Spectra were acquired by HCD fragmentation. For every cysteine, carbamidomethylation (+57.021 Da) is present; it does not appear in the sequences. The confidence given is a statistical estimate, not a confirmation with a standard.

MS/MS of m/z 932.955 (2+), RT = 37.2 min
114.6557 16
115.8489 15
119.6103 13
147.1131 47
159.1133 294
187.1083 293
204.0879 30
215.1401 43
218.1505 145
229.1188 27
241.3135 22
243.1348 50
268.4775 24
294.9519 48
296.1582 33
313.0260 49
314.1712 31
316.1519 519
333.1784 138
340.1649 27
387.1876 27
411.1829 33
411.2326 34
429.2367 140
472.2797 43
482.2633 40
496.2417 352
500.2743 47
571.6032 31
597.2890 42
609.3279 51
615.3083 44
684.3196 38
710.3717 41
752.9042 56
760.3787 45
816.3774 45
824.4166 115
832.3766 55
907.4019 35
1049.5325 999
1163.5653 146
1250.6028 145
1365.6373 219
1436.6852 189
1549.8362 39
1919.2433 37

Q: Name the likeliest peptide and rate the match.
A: {"SVELADSNPQNTIYDAK": "firm, 99%"}

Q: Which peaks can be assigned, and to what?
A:
y1 +K: 147.1131
y2 +A: 218.1505
y3 +D: 333.1784
y4 +Y: 496.2417
y5 +I: 609.3279
y6 +T: 710.3717
y7 +N: 824.4166
y9 +PQ: 1049.5325
y10 +N: 1163.5653
y11 +S: 1250.6028
y12 +D: 1365.6373
y13 +A: 1436.6852
b2 +SV: 187.1083
b3 +E: 316.1519
b4 +L: 429.2367
b5 +A: 500.2743
b6 +D: 615.3083
b8 +SN: 816.3774
b5-H2O: 482.2633
b6-H2O: 597.2890
b7-H2O: 684.3196
a2: 159.1133
a5: 472.2797
TI internal: 215.1401
VE internal: 229.1188
EL internal: 243.1348
ELA internal: 314.1712
NPQ internal: 340.1649
LADS internal: 387.1876